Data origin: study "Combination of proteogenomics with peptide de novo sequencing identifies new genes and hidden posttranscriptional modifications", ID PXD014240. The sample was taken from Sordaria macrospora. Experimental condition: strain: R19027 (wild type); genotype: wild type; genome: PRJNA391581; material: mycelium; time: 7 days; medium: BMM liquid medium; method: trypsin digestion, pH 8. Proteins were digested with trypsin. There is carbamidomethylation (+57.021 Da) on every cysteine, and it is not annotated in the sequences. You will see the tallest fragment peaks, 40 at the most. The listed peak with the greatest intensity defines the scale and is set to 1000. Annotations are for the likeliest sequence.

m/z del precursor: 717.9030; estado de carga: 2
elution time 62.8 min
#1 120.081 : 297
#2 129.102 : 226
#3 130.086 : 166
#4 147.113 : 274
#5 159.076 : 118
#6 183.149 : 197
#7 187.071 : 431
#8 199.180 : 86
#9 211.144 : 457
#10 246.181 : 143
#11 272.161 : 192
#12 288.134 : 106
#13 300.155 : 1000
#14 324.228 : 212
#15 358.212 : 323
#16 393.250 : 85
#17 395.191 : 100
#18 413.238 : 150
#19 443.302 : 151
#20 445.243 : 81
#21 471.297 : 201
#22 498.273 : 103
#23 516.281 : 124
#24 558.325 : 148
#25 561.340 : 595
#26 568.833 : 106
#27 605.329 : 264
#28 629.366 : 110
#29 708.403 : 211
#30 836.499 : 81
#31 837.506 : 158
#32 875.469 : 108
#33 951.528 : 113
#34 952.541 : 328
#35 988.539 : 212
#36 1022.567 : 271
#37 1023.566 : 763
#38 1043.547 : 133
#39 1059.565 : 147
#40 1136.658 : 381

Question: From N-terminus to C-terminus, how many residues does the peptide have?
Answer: 13 amino acid residues.

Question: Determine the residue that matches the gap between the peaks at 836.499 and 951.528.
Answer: The residue mass of aspartate (D) is 115.027, which matches the gap of 115.029.

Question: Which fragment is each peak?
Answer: {"y1": 147.113, "y2": 246.181, "y3": 393.250, "y5": 561.340, "y6": 708.403, "y7": 836.499, "y8": 951.528, "y9": 1022.567, "b2": 187.071, "b3": 300.155, "b4": 413.238, "y1-H2O": 129.102, "y1-NH3": 130.086, "a2": 159.076, "a3": 272.161, "imm F": 120.081}

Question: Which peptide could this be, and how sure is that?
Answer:
1) DAIIADKFPAFVK 99%

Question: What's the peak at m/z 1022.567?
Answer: Peak m/z 1022.567 -> y9: the last 9 residues (ADKFPAFVK), charge 1+.

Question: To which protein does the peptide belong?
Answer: Queuine tRNA-ribosyltransferase catalytic subunit 1 (SMACR_07372, A0A8S8ZNP6), residues 372 to 384.

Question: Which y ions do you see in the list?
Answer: y1, y2, y3, y5, y6, y7, y8 and y9.

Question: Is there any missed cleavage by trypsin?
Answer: Yes, 1: after K7.